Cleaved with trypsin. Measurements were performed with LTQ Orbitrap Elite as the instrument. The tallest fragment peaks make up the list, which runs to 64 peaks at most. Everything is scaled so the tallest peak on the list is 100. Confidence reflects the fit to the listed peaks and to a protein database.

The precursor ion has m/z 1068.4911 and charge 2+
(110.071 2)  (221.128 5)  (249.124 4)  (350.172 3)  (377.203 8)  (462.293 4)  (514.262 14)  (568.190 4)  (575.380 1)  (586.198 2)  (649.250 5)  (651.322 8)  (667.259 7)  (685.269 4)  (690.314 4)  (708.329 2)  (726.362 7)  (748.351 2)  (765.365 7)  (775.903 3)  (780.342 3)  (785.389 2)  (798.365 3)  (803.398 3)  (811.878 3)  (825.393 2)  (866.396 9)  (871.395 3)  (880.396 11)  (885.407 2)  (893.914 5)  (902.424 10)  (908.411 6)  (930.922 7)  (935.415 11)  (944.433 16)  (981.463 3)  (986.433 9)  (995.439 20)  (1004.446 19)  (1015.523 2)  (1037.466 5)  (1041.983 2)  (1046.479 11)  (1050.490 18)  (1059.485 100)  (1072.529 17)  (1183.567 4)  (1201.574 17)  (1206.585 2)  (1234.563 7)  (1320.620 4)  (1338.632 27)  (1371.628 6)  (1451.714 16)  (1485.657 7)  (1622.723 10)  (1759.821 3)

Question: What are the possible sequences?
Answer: TFTC(mmts)SVLHEGLHNHHTEK [99%]

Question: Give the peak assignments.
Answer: H immonium = 110.07 | a2 = 221.13 | b2 = 249.12 | b3 = 350.17 | y3 = 377.20 | y4 = 514.26 | b5-H2O = 568.19 | b5 = 586.20 | y5 = 651.32 | b6-H2O = 667.26 | b6 = 685.27 | y12^2+ = 726.36 | y6 = 765.37 | y13^2+ = 775.90 | b7-H2O = 780.34 | b15-H2O^2+ = 871.40 | b15^2+ = 880.40 | y15^2+ = 893.91 | y7 = 902.42 | b16^2+ = 930.92 | b8 = 935.42 | y16^2+ = 944.43 | b17-H2O^2+ = 986.43 | b17^2+ = 995.44 | precursor-H2O^2+ = 1059.49 | y9 = 1072.53 | y10-H2O = 1183.57 | y10 = 1201.57 | b11 = 1234.56 | y11-H2O = 1320.62 | y11 = 1338.63 | b12 = 1371.63 | y12 = 1451.71 | b13 = 1485.66 | b14 = 1622.72

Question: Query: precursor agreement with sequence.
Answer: Using the theoretical m/z of 1068.4911, one obtains an error of 0.0 ppm.